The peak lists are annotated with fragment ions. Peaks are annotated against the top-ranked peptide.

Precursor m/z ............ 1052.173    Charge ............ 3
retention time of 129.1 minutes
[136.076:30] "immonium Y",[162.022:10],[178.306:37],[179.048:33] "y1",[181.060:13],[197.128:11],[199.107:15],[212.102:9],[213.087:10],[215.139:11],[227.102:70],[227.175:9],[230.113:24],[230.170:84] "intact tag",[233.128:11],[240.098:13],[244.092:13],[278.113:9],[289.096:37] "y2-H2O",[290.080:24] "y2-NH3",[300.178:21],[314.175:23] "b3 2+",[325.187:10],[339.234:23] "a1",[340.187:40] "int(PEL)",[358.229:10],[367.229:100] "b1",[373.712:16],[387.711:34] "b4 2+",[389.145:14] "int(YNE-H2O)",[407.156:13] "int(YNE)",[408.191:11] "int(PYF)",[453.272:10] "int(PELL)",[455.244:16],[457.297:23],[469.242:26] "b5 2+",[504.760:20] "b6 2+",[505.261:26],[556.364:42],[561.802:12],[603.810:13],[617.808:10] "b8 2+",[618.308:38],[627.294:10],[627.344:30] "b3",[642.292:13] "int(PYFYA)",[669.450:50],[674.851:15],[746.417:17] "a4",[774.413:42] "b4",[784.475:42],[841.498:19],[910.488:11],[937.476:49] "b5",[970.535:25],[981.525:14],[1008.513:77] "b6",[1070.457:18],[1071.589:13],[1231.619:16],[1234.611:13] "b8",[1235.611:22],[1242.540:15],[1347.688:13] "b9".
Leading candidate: (tmt)-HPYFYAPELLYYAEQYNEILTQC(cam) [probable, 90%]
Modifications: a TMT 6/10/11-plex tag on the N-terminus and carbamidomethylation on C23; Molecular formula: C146[13C]4H209N30[15N]O42S; Explained intensity: 51%; Bond coverage: 8 of 22; Protein match: Albumin (Alb, P07724); Species: Mus musculus; Cleavage: one end was not made by the enzyme; Order not shown by the fragments: P2-Y3, P7-E8, L10-Q22

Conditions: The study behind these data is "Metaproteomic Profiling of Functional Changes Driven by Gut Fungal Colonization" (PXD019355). Species sampled: Mus musculus. Sample details: material: jejunal tissue. The proteins underwent trypsin digestion. Instrument = Orbitrap Fusion Lumos; fragmentation = HCD.